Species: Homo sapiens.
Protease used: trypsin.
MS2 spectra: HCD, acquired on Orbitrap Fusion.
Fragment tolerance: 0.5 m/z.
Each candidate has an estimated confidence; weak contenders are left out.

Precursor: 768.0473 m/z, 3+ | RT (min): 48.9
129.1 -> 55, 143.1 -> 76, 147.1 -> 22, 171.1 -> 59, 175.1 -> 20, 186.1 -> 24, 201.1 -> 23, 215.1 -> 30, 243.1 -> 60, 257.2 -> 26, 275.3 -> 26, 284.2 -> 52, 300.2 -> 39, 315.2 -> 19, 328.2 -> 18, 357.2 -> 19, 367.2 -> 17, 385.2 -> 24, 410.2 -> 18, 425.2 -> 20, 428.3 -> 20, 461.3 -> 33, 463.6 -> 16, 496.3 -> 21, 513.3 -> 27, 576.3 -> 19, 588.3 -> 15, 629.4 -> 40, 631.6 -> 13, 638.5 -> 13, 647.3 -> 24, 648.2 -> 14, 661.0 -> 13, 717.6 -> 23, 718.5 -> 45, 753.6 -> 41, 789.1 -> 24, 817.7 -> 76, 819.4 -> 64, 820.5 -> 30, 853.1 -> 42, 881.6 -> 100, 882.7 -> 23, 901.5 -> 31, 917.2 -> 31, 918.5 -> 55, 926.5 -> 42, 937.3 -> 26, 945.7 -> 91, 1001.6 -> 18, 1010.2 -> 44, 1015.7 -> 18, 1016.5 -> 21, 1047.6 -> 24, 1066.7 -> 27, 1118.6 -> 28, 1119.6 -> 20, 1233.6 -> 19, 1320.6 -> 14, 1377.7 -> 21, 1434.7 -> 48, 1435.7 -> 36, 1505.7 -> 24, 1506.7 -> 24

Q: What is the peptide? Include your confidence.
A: GILEGAGAGAAGGSDAEVTAADWKK (prob. 0.99)

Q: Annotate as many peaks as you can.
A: 147.1 is y1+, 275.3 is y2+, 461.3 is y3+, 576.3 is y4+, 647.3 is y5+, 718.5 is y6+, 819.4 is y7+, 410.2 is y7++, 918.5 is y8+, 1047.6 is y9+, 1118.6 is y10+, 1233.6 is y11+, 1320.6 is y12+, 661.0 is y12++, 1377.7 is y13+, 1434.7 is y14+, 1505.7 is y15+, 753.6 is y15++, 789.1 is y16++, 817.7 is y17++, 853.1 is y18++, 881.6 is y19++, 588.3 is y19+++, 917.2 is y20++, 945.7 is y21++, 1010.2 is y22++, 1066.7 is y23++, 171.1 is b2+, 284.2 is b3+, 463.6 is b12++, 129.1 is y1-H2O+, 257.2 is y2-H2O+, 629.4 is y5-H2O+, 901.5 is y8-NH3+, 143.1 is a2+, 385.2 is a4+, 513.3 is a6+, 820.5 is y7+ M+1, 1119.6 is y10+ M+1, 1435.7 is y14+ M+1, 1506.7 is y15+ M+1

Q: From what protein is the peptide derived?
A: Transport and Golgi organization protein 6 homolog (TANGO6, Q9C0B7), residues 325 to 349.

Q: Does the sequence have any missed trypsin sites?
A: n = 1; after K24.

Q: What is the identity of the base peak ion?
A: The peak at m/z 881.6 is y19++: the last 19 residues (GAGAAGGSDAEVTAADWKK), charge 2+.

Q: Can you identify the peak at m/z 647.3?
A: mz=647.3; ion=y5+; description=the last 5 residues (ADWKK), charge 1+